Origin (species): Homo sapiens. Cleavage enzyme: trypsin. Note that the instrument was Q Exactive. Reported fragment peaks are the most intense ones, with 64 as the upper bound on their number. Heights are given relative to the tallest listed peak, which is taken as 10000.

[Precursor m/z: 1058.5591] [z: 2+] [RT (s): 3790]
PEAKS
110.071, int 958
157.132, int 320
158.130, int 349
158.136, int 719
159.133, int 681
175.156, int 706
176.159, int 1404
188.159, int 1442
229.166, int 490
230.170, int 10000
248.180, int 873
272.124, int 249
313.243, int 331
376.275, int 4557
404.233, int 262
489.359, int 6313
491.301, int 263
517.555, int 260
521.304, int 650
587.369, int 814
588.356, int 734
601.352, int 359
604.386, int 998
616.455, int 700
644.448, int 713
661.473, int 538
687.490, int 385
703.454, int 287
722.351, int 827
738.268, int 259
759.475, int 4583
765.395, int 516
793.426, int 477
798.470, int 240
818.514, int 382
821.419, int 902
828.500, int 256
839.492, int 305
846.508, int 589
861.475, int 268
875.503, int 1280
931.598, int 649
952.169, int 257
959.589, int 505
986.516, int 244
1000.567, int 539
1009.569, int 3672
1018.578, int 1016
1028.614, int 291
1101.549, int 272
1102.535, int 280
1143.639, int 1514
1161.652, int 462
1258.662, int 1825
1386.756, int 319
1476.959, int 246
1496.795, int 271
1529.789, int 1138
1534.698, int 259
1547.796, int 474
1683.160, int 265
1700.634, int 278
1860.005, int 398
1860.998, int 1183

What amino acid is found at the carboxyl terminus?
Lysine (K)

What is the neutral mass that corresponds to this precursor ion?
The value is 2115.104 Da, the product of (m/z − 1.00728) and 2.

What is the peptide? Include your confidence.
[TMT6plex]-GK[TMT6plex]DSLS[Phospho]DDGVDLK[TMT6plex]
Estimated probability: 99%
Could also be: none

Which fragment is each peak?
230.170 (intact tag); 489.359 (y2); 759.475 (b3); 376.275 (y1); 1009.569 (parent-H3PO4++); 1258.662 (b8-H3PO4); 1143.639 (b7-H3PO4); 875.503 (y6); 1529.789 (b11-H3PO4); 604.386 (y3); 644.448 (b2); 616.455 (a2); 931.598 (a5); 846.508 (b4); 765.395 (b11-H3PO4++); 959.589 (b5); 818.514 (a4); 1028.614 (b6-H3PO4); 703.454 (y4); 828.500 (b4-H2O); 272.124 (internal-DGV)

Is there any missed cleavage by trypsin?
The chain stayed uncut after K2, which makes 1.